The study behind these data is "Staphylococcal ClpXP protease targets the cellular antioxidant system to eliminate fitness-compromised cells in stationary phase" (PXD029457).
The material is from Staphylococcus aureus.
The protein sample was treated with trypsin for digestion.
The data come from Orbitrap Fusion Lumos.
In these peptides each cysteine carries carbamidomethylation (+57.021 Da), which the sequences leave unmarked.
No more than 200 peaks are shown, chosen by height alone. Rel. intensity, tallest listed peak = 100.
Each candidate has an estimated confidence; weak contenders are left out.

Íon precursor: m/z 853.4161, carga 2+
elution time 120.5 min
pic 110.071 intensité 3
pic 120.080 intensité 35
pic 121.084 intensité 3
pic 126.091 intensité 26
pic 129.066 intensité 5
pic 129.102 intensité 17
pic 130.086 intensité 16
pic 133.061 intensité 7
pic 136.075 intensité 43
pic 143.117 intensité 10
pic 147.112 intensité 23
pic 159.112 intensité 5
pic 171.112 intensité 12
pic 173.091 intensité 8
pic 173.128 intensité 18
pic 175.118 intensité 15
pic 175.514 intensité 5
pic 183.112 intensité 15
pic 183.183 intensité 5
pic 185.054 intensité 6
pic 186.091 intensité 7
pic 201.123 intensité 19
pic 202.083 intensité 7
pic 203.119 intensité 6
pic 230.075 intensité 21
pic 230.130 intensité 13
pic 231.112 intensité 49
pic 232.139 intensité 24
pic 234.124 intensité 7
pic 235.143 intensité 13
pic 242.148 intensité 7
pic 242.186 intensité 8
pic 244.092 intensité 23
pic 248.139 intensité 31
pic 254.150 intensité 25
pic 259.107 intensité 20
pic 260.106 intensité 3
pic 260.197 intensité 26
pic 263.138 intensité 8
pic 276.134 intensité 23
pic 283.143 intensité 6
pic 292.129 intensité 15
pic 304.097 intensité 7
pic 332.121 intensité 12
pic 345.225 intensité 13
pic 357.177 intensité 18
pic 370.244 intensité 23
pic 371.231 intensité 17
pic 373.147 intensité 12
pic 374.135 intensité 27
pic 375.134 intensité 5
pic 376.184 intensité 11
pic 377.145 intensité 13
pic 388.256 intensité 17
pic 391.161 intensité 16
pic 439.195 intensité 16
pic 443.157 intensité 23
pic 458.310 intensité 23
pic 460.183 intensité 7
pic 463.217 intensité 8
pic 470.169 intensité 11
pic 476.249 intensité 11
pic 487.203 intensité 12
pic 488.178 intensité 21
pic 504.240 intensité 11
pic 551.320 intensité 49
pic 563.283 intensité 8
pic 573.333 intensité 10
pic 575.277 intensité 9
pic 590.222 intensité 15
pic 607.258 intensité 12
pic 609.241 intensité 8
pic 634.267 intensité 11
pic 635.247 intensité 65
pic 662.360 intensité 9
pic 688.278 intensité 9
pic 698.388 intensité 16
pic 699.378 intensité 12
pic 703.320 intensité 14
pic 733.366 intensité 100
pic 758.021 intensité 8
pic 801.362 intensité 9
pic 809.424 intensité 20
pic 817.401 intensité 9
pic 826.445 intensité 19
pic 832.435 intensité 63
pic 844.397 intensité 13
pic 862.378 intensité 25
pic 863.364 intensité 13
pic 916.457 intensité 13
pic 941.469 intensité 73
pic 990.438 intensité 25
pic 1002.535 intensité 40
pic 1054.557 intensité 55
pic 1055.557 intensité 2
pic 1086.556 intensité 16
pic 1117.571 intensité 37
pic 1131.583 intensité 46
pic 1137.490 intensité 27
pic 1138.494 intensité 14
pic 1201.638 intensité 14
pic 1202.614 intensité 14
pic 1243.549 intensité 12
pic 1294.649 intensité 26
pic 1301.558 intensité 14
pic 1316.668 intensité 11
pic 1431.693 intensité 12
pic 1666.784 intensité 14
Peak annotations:
* 120.08 = immonium F
* 121.08 = immonium F isotope
* 129.10 = y1-H2O
* 130.09 = y1-NH3
* 136.08 = immonium Y
* 147.11 = y1
* 242.19 = y2-H2O
* 248.14 = a2
* 259.11 = b2-NH3
* 260.20 = y2
* 276.13 = b2
* 357.18 = int. LDQ
* 370.24 = y3-H2O
* 371.23 = y3-NH3
* 373.15 = b3-H2O
* 374.14 = b3-NH3
* 376.18 = int. FLD
* 377.15 = int. FDN
* 388.26 = y3
* 391.16 = b3
* 439.20 = int. QFY
* 488.18 = b4-NH3
* 551.32 = y4
* 634.27 = b5-H2O
* 635.25 = b5-NH3
* 698.39 = y5
* 809.42 = y6-NH3
* 826.45 = y6
* 862.38 = b7-H2O
* 863.36 = b7-NH3
* 941.47 = y7
* 990.44 = b8-H2O
* 1054.56 = y8
* 1055.56 = y8 isotope
* 1137.49 = b9-H2O
* 1138.49 = b9-H2O isotope
* 1301.56 = b10-NH3
Leading candidate: QFDNFLDQFYQIK (confidence 99%)
Modified residues: none
Precursor error: +1.7 ppm
Bond coverage: 10 of 12
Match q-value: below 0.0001